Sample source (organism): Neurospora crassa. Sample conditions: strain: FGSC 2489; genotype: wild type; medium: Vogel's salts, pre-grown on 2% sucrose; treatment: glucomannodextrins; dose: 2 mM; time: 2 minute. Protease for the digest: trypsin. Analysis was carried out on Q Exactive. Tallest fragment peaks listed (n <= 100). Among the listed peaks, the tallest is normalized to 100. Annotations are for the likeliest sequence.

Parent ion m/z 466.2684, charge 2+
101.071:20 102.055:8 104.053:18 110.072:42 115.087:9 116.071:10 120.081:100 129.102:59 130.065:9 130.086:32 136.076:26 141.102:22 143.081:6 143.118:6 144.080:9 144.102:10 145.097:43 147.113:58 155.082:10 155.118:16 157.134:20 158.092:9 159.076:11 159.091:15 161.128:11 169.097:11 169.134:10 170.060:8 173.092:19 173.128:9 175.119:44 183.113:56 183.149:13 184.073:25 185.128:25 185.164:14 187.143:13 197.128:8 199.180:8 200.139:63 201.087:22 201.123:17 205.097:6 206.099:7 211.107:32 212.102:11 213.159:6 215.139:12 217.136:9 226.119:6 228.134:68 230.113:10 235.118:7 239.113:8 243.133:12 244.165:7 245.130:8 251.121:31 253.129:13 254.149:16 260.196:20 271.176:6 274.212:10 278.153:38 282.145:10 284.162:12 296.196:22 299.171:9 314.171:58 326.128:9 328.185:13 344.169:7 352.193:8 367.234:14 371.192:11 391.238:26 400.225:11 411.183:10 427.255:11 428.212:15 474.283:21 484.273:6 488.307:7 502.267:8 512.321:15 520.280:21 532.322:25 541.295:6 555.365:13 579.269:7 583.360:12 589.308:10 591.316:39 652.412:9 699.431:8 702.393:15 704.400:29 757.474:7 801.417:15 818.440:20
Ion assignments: 147.113 y1 +K, 278.153 y2 +M, 391.238 y3 +L, 520.280 y4 +Q(deam), 591.316 y5 +A, 704.400 y6 +L, 818.440 y7 +N, 228.134 b2 +LN, 541.295 b5 +LAQ(deam), 129.102 y1-H2O, 130.086 y1-NH3, 502.267 y4-H2O, 801.417 y7-NH3, 211.107 b2-NH3, 200.139 a2, 299.171 NLA internal, 314.171 LAQ(deam) internal, 427.255 LAQ(deam)L internal, 428.212 NLAQ(deam) internal, 104.053 Imm-M
Candidates:
- LNLAQ(deam)LMK (high)
Chemical formula: C41H74N10O12S
Matched intensity: 34%
Cleavages seen: 7 of 7
Protein match: Dihydrolipoyl dehydrogenase (NCU02407, Q7S477)
Taxon: Neurospora crassa
Observed mass: 930.522 Da
Residues whose order the peaks leave open: none